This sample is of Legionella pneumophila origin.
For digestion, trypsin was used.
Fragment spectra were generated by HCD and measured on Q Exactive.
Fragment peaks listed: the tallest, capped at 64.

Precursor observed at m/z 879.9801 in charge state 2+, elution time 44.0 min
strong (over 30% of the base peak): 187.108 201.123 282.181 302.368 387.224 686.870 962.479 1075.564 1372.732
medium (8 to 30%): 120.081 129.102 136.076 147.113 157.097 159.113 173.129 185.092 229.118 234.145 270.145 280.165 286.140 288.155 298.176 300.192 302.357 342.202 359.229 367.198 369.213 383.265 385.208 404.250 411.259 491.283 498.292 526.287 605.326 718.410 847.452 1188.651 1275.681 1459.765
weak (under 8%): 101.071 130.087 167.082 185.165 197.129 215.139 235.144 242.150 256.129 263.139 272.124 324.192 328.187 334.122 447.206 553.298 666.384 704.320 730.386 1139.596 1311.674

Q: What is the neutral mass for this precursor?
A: Using (m/z − 1.00728) × 2, the mass is 1757.946 Da.

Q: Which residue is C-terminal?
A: That is lysine (K).

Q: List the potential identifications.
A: VSLSPSIIDELNSGISK
ID confidence: 0.99

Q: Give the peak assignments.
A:
129.10,y1-H2O
130.09,y1-NH3
147.11,y1
157.10,internal SP-CO
159.11,a2
167.08,internal SP-H2O
173.13,internal SL-CO
185.09,internal SP
187.11,b2
201.12,internal SL
229.12,internal ID
234.15,y2
270.15,internal SLS-H2O
272.12,internal SPS
280.17,internal LSP-H2O
282.18,b3-H2O
288.16,internal SLS
298.18,internal LSP
300.19,b3
342.20,internal IID
359.23,a4
369.21,b4-H2O
385.21,internal SLSP
387.22,b4
404.25,y4
411.26,internal PSII
491.28,y5
526.29,internal PSIID
553.30,b6-H2O
605.33,y6
666.38,b7-H2O
686.87,y13^2+
718.41,y7
730.39,y14^2+
847.45,y8
962.48,y9
1075.56,y10
1188.65,y11
1275.68,y12
1372.73,y13
1459.77,y14

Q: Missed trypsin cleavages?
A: None.

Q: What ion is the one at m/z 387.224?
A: The peak at m/z 387.224 is b4: the first 4 residues (VSLS), charge 1+.